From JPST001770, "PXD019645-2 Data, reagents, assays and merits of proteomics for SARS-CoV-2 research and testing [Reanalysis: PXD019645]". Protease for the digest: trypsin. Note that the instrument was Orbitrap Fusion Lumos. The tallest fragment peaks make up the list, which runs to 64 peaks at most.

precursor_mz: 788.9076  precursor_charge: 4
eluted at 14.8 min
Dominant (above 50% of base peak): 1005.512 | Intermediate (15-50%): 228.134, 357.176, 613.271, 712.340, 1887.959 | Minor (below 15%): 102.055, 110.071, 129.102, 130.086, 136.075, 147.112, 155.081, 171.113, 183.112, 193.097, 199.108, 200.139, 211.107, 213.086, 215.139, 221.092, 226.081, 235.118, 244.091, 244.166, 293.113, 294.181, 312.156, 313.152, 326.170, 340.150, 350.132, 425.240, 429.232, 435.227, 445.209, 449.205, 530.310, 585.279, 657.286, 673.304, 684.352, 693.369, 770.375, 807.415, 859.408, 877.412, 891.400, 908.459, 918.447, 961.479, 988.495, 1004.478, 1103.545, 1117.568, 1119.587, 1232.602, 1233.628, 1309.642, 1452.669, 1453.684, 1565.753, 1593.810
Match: LNELGYEVLPHPPYSPDLLPTNYHVFK (0.90)
Mods: none; Calculated mass: 3151.6019 Da; Error: -0.2 ppm; Bonds covered: 11 of 26; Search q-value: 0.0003
Identified fragments: 102.055 (immonium E), 110.071 (immonium H), 129.102 (y1-H2O), 130.086 (y1-NH3), 136.075 (immonium Y), 147.112 (y1), 171.113 (LG internal), 193.097 (GY-CO internal), 199.108 (PT internal), 200.139 (a2), 211.107 (b2-NH3), 213.086 (PD internal), 221.092 (GY internal), 226.081 (NE-H2O internal), 228.134 (b2), 235.118 (PH internal), 244.091 (NE internal), 293.113 (YE internal), 294.181 (y2), 313.152 (PTN internal), 326.170 (PDL internal), 340.150 (b3-NH3), 350.132 (GYE internal), 357.176 (b3), 445.209 (PPYS internal), 449.205 (GYEV internal), 530.310 (y4), 613.271 (PTNYH internal), 657.286 (PPYSPD internal), 693.369 (y5), 712.340 (PTNYHV internal), 807.415 (y6), 908.459 (y7), 918.447 (b8), 988.495 (y8-NH3), 1005.512 (y8), 1887.959 (y16)